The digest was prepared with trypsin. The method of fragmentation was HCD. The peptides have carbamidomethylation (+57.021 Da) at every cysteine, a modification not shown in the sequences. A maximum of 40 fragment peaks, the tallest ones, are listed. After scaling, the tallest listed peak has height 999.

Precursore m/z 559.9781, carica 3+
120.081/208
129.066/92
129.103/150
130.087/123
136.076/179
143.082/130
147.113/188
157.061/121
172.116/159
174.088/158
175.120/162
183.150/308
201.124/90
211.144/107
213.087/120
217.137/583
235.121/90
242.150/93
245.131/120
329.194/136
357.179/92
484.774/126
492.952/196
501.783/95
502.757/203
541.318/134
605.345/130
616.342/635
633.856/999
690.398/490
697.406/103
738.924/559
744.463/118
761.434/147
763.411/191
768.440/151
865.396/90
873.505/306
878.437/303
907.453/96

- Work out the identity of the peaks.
  174.088 = a2; 175.120 = y1; 329.194 = y3; 484.774 = y8^2; 492.952 = y13^3; 541.318 = y9^2; 605.345 = y10^2; 633.856 = y11^2; 690.398 = y12^2; 738.924 = y13^2

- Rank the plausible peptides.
  NSPLGQIIQNQRPGR
Reliability: 0.99